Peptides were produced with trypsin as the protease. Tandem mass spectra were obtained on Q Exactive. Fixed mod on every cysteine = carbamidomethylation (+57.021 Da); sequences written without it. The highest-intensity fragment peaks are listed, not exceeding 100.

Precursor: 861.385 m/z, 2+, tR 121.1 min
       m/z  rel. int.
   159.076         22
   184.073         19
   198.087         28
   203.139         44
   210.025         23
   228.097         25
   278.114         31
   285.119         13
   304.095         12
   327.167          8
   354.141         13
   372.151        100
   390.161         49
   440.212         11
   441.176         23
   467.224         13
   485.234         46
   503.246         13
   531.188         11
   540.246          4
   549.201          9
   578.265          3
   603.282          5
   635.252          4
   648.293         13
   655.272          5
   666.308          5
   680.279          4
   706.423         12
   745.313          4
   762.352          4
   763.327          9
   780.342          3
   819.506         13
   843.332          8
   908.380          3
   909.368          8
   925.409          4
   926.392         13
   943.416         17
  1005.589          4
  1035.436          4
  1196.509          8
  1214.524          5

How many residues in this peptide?
16 residues long.

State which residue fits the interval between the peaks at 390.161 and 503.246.
The peaks are 113.085 apart, matching leucine or isoleucine (L/I) with residue mass 113.084.

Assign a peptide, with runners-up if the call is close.
SSNTIYNYVDGMSSAL
Conf.: 0.99
Alternative assignments: none found

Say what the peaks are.
internal SA (159.076), y2 (203.139), internal YN (278.114), internal DGM (304.095), b4-H2O (372.151), b4 (390.161), internal YNY (441.176), b5-H2O (485.234), b5 (503.246), internal YNYV (540.246), b6-H2O (648.293), b6 (666.308), y7 (680.279), b7-H2O (762.352), b7-NH3 (763.327), b7 (780.342), b8-H2O (925.409), b8-NH3 (926.392), b8 (943.416), b11-H2O (1196.509), b11 (1214.524)